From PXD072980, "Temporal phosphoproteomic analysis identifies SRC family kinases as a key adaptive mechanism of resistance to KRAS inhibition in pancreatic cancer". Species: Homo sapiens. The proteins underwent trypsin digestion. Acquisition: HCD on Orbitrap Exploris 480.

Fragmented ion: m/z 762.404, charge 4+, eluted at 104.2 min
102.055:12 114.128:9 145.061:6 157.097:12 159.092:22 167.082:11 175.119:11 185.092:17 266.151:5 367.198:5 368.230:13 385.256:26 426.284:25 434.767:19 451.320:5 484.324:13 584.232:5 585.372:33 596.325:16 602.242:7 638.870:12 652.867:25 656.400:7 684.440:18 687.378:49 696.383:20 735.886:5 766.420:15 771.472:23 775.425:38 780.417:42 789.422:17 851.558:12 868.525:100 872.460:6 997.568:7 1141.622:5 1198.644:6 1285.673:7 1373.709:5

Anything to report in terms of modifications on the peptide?
Yes. Modification list: a TMTpro tag on the N-terminus, a TMTpro tag on K2 and phosphorylation on Y4.

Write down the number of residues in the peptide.
The peptide is 22 residues long.

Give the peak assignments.
175.12 y1 +R, 385.26 y3 +PL, 484.32 y4 +V, 585.37 y5 +T, 684.44 y6 +V, 771.47 y7 +S, 868.53 y8 +P, 434.77 y8++, 997.57 y9 +E, 1141.62 y11 +GS, 1198.64 y12 +G, 1285.67 y13 +S, 851.56 b2 +(tmtpro)-NK(tmtpro), 426.28 b2++, 596.33 b4++ +PY(ph), 652.87 b5++ +I, 696.38 b6++ +S, 789.42 b7++ +W, 368.23 y3-NH3, 687.38 b6-H2O++, 780.42 b7-H2O++, 872.46 b9-H2O++, 145.06 SG internal, 157.10 PS-CO internal, 167.08 PS-H2O internal, 185.09 PS internal, 102.06 imm(E), 159.09 imm(W)

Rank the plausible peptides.
(tmtpro)-NK(tmtpro)PY(ph)ISWPSSGGSEPSVTVPLR - near certain

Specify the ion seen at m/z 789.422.
Ion: b7++. m/z: 789.422. Corresponds to the first 7 residues (NKPYISW), charge 2+.